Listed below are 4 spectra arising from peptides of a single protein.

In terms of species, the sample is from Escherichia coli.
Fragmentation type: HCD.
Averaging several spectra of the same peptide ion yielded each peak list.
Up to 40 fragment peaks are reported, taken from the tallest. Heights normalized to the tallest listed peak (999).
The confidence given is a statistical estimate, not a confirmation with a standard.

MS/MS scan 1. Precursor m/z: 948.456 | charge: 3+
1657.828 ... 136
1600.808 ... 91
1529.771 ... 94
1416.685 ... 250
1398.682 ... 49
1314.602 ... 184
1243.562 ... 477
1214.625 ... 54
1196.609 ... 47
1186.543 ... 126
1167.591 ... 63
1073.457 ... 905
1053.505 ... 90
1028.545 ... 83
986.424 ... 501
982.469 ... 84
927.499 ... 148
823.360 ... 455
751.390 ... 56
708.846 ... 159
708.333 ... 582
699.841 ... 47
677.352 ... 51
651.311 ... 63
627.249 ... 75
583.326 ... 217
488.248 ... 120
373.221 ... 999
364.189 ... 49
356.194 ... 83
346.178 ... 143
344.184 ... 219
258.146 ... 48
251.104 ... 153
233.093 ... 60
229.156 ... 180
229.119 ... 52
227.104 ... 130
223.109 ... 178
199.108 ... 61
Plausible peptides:
* YSLAELIHTWSDLAGLSYDGYDPTR	confident
Peak identities: 199.108 internal-PT; 223.109 a2; 229.119 internal-DL; 233.093 b2-H2O; 251.104 b2; 258.146 internal-GLS; 346.178 b3-H2O; 356.194 y3-NH3; 364.189 b3; 373.221 y3; 488.248 y4; 651.311 y5; 677.352 b6; 699.841 b12-H2O++; 708.333 y6; 708.846 b12++; 823.360 y7; 927.499 b8; 986.424 y8; 1028.545 b9; 1073.457 y9; 1186.543 y10; 1196.609 b10-H2O; 1214.625 b10; 1243.562 y11; 1314.602 y12; 1398.682 b12-H2O; 1416.685 b12; 1529.771 b13; 1600.808 b14; 1657.828 b15

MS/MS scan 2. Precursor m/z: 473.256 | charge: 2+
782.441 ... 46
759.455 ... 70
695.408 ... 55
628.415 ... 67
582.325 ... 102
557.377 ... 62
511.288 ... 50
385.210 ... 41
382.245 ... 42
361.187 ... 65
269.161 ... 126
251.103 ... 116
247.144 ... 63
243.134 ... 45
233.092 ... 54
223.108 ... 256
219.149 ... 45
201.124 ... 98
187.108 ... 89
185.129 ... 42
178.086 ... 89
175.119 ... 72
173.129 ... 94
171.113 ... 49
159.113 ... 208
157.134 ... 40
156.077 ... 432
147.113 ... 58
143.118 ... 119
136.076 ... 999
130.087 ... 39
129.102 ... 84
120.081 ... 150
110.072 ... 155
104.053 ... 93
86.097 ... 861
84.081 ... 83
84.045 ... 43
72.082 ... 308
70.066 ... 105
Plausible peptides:
* YSLAELIH	confident
Peak identities: 84.045 imm(E-H2O); 86.097 imm(L/I); 110.072 imm(H); 136.076 imm(Y); 156.077 y1; 157.134 internal-LA-CO; 173.129 internal-SL-CO; 185.129 internal-LA; 201.124 internal-SL; 223.108 a2; 233.092 b2-H2O; 243.134 internal-EL; 247.144 y4-H2O++; 251.103 b2; 269.161 y2; 382.245 y3; 511.288 y4; 582.325 y5; 695.408 y6; 782.441 y7

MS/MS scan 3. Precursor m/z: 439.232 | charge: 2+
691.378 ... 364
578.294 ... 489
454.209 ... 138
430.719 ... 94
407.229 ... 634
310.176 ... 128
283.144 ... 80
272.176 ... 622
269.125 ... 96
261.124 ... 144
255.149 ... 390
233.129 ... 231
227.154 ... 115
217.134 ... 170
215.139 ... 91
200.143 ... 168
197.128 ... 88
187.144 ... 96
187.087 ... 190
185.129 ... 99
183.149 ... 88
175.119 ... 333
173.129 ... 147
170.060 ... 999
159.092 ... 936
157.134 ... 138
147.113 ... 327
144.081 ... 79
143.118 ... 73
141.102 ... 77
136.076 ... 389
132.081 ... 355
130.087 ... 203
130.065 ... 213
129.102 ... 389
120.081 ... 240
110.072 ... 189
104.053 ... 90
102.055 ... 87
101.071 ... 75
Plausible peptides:
* WIGNPYK	confident
Peak identities: 129.102 y1-H2O; 130.087 y1-NH3; 136.076 imm(Y); 147.113 y1; 159.092 imm(W); 233.129 internal-PY-CO; 261.124 internal-PY; 269.125 internal-GNP; 272.176 a2; 310.176 y2; 407.229 y3; 430.719 prec-NH3++; 454.209 b4-NH3; 578.294 y5; 691.378 y6

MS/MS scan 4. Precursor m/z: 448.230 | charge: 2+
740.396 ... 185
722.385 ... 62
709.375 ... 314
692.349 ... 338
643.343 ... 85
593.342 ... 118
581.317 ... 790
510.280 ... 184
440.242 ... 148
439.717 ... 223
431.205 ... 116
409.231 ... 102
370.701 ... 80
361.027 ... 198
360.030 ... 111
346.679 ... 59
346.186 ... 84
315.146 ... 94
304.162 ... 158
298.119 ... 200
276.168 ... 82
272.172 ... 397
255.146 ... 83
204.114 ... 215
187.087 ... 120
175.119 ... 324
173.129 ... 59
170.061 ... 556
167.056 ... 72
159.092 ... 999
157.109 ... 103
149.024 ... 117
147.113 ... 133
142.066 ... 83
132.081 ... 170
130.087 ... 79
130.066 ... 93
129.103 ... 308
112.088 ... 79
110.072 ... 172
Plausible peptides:
* WQATHPR	confident
Peak identities: 110.072 imm(H); 112.088 imm(R-NH3); 157.109 y1-H2O; 159.092 imm(W); 175.119 y1; 255.146 y2-NH3; 272.172 y2; 298.119 b2-NH3; 315.146 b2; 346.186 y6-H2O++; 346.679 y6-NH3++; 409.231 y3; 439.717 prec-NH3++; 510.280 y4; 581.317 y5; 692.349 y6-NH3; 709.375 y6

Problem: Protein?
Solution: Phosphoethanolamine transferase EptC (eptC, P0CB39).

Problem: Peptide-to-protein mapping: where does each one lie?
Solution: WQATHPR (499-505), YSLAELIH (515-522), YSLAELIHTWSDLAGLSYDGYDPTR (515-539), WIGNPYK (552-558).

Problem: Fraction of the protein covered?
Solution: 7% (39 of 577 residues).